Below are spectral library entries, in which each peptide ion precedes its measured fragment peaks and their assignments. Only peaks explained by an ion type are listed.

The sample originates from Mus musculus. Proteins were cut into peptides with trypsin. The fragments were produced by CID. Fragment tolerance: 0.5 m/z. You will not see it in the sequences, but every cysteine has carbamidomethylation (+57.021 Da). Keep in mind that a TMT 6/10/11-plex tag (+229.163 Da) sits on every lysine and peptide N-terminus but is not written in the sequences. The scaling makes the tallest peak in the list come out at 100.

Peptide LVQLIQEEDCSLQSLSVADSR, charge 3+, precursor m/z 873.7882
261.98 12 y2
377.09 12 y3
448.10 46 y4
547.09 17 y5
634.15 58 y6
635.08 10 y6 13C
747.06 7 y7
764.02 7 b11-H2O^2
796.37 21 b5
820.39 51 b12-H2O^2
829.16 9 b12^2
834.18 21 y8
893.54 9 b13^2
924.42 9 b6
927.77 32 b14-H2O^2
936.93 31 b14^2
962.19 13 y9
984.59 100 b15-H2O^2
993.48 23 b15^2
1027.78 14 b16-H2O^2
1037.30 16 b16^2
1077.46 87 b17-H2O^2
1086.38 7 b17^2
1122.50 26 b18^2
1179.77 9 b19^2
P(correct): 0.99

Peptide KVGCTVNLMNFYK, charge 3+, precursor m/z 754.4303
539.28 10 y2
609.30 17 b7^2
665.88 23 b8^2
722.22 100 b9-H2O^2
731.29 13 b9^2
748.61 25 parent-H2O^3
800.40 15 y4
P(correct): 0.99